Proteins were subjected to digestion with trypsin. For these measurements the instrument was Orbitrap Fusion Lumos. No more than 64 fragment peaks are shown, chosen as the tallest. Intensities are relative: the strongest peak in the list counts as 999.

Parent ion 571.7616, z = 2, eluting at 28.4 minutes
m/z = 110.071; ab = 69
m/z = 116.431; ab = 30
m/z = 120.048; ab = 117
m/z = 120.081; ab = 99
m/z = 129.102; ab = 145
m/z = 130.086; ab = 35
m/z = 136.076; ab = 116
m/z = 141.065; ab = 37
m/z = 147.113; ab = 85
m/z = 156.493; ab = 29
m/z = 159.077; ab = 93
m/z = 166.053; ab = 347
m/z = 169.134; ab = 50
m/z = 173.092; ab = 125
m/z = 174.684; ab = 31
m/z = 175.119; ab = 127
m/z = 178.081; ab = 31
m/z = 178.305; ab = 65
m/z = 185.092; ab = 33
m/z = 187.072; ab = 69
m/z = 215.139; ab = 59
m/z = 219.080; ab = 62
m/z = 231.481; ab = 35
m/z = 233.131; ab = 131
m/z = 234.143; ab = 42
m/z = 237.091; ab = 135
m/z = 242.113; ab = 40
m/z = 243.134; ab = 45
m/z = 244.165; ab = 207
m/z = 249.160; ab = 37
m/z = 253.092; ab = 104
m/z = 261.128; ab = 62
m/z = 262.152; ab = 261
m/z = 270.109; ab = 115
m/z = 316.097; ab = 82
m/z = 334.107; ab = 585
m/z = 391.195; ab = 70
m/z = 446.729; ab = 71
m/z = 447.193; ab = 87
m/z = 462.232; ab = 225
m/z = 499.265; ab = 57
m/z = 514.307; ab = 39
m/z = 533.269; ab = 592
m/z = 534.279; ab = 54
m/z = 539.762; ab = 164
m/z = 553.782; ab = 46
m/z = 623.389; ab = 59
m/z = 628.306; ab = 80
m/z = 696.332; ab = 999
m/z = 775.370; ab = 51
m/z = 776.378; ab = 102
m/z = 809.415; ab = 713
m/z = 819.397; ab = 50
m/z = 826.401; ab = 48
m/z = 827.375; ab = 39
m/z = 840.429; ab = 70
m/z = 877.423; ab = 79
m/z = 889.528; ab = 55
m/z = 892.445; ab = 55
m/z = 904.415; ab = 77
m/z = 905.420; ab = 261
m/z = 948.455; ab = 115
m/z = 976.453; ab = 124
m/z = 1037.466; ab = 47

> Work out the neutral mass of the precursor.
1141.509 Da [(m/z − 1.00728) × 2].

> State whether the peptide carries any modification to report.
Yes. Mods: oxidation on M3.

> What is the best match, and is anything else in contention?
DAM[Oxidation]LYAAESR
Assignment confidence: 99%

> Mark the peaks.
{"175.119": "y1", "262.152": "y2", "391.195": "y3", "462.232": "y4", "533.269": "y5", "696.332": "y6", "809.415": "y7", "187.072": "b2", "334.107": "b3", "447.193": "b4", "270.109": "b3-64", "316.097": "b3-18", "159.077": "a2", "539.762": "precursor-64^2", "219.080": "internal-AM[Oxidation]", "233.131": "internal-M[Oxidation]L-28", "261.128": "internal-M[Oxidation]L", "136.076": "imm(Y)"}

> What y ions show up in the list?
y1, y2, y3, y4, y5, y6 and y7.

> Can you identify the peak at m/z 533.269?
It is y5 at m/z 533.269: the last 5 residues (AAESR), charge 1+.

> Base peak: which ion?
m/z 696.332 = y6; the last 6 residues (YAAESR), charge 1+.